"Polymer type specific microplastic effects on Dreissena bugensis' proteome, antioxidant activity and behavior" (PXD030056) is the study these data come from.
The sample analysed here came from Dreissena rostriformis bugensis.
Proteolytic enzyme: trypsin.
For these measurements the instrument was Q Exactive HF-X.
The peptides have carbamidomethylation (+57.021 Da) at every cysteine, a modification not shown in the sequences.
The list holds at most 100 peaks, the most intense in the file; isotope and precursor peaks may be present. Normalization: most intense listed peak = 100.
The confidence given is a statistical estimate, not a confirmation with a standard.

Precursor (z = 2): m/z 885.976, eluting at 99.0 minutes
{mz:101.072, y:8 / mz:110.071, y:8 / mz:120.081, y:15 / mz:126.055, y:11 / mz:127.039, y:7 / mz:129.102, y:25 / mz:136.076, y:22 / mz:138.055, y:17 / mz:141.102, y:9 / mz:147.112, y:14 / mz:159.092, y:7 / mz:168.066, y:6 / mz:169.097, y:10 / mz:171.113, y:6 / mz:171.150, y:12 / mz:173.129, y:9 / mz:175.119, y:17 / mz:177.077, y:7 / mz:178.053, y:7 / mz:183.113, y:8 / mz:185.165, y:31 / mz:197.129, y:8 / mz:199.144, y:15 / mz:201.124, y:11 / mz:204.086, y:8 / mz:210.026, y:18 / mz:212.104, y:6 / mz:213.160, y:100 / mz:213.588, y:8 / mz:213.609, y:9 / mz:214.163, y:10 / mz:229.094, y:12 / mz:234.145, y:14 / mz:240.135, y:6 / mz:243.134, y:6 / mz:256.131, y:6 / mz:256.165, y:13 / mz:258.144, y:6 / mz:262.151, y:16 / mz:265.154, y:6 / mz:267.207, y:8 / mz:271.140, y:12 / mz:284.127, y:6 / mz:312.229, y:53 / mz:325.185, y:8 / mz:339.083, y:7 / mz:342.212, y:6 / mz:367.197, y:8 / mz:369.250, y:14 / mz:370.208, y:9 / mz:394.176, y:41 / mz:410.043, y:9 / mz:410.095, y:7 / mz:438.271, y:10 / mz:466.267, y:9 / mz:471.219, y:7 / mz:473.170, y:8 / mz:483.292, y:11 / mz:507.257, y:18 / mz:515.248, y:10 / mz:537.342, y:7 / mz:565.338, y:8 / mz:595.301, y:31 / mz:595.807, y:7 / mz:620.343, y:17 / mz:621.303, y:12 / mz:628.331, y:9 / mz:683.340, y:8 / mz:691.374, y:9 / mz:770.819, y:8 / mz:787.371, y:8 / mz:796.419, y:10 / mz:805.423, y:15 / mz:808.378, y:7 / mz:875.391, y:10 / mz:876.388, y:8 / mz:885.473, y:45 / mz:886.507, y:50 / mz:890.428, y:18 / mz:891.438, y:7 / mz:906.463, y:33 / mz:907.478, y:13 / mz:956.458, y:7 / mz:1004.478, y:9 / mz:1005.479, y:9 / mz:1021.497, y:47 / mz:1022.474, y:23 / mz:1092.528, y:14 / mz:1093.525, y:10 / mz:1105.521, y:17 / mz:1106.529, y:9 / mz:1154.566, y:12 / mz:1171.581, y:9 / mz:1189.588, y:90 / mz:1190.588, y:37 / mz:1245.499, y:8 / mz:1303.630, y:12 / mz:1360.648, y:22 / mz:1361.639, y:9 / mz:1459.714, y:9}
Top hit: VIVVGNPAN[Deamidated]TNALICSK
How sure: confident
Modified residues: deamidation on N9; Elemental formula: C76H131N21O25S; Monoisotopic mass: 1769.9346 Da; Matched intensity: 53%; Bonds covered: 15 of 16; Neutral mass: 1769.937 Da; Order not shown by the fragments: V1-I2
Marked peaks: 129.102 [y_1-H2O]; 141.102 [internal-PA-CO]; 147.112 [y_1]; 169.097 [internal-PA]; 171.150 [internal-VV-CO]; 185.165 [a_2]; 199.144 [internal-VV]; 212.104 [internal-NP]; 213.160 [b_2]; 214.163 [b_2 isotope]; 234.145 [y_2]; 256.165 [internal-VVG]; 271.140 [internal-VGN]; 312.229 [b_3]; 369.250 [internal-IVVG]; 370.208 [internal-VVGN]; 394.176 [y_3]; 507.257 [y_4]; 565.338 [b_6-NH3]; 595.301 [y_11^2+]; 595.807 [y_11^2+ isotope]; 620.343 [y_5]; 691.374 [y_6]; 805.423 [y_7]; 906.463 [y_8]; 1004.478 [y_9-NH3]; 1005.479 [y_9-NH3 isotope]; 1021.497 [y_9]; 1092.528 [y_10]; 1093.525 [y_10 isotope]; 1171.581 [y_11-H2O]; 1189.588 [y_11]; 1190.588 [y_11 isotope]; 1303.630 [y_12]; 1360.648 [y_13]; 1459.714 [y_14]